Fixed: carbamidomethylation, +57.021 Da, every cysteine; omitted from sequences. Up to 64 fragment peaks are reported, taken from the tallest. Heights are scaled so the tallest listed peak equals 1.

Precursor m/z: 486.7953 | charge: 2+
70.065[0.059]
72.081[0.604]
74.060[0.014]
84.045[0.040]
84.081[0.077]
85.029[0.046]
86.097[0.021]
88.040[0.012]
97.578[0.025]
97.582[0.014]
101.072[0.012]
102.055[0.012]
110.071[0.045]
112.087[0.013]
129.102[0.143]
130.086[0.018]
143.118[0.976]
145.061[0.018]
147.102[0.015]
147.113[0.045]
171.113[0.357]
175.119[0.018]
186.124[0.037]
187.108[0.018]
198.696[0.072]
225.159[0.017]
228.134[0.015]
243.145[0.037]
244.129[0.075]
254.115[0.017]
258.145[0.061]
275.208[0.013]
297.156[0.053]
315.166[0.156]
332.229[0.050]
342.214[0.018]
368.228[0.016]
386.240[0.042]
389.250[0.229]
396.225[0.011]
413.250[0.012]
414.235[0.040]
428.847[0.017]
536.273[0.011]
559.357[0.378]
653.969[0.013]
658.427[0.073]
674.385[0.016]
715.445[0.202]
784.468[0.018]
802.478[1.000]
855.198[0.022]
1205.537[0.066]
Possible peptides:
#1 AVSGVAVGGKK (very high, 99%)
Molecular formula: C42H77N13O13
Monoisotopic mass: 971.5764 Da
Error: -0.3 ppm
Cleavages seen: 8 of 10
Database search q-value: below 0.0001
Measured neutral mass: 971.576 Da
Order not shown by the fragments: A1-V2, A6-V7
Marked peaks: y1+ at 147.11; y2+ at 275.21; y3+ at 332.23; y4+ at 389.25; y6+ at 559.36; y7+ at 658.43; y8+ at 715.45; y9+ at 802.48; b2+ at 171.11; b3+ at 258.15; b4+ at 315.17; b5+ at 414.24; y1-H2O+ at 129.10; y1-NH3+ at 130.09; y9-H2O+ at 784.47; b4-H2O+ at 297.16; b5-H2O+ at 396.23; a2+ at 143.12; a5+ at 386.24; internal-SG at 145.06; internal-GK at 186.12; internal-VS at 187.11; internal-GVA at 228.13; internal-GGK at 243.15; internal-VSG at 244.13; internal-VGGK at 342.21; imm. V at 72.08; imm. K-NH3 at 84.08

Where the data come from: Species: Schistosoma mansoni. The sample: material: esophageal fragment; time: adult, 45 days after mouse infection. For digestion, trypsin was used.